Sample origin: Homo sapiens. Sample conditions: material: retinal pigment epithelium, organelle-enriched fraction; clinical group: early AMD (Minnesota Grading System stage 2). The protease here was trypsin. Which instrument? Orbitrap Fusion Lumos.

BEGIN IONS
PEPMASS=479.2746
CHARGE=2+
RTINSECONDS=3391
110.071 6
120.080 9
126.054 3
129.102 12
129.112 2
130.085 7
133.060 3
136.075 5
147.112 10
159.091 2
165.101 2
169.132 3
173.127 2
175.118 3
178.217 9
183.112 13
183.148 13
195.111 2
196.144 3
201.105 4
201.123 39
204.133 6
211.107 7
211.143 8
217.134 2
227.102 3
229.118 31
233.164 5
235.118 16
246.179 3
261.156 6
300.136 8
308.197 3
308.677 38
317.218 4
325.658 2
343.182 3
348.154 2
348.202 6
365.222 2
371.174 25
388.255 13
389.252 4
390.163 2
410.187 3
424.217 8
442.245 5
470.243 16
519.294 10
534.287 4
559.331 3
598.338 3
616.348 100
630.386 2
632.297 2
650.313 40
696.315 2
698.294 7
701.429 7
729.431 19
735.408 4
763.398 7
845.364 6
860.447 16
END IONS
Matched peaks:
147.112,y1 +K
246.179,y2 +V
317.218,y3 +A
388.255,y4 +A
519.294,y5 +M
616.348,y6 +P
308.677,y6^2
729.431,y7 +I
365.222,y7^2
229.118,b2 +EV
129.102,y1-H2O
130.085,y1-NH3
211.107,b2-H2O
201.123,a2
183.148,int. IP-CO
211.143,int. IP
300.136,int. PMA
371.174,int. PMAA
470.243,int. PMAAV
ID: EVIPMAAVK - 99%
PTMs: none
Precursor error: -1.9 ppm
Intensity explained: 59%
Cleavages seen: 7 of 8
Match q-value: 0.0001
Protein: Bcl-2-like protein 1 (BCL2L1, Q07817)
Protein positions: 79-87
Order not fixed by the main ion series: E1-V2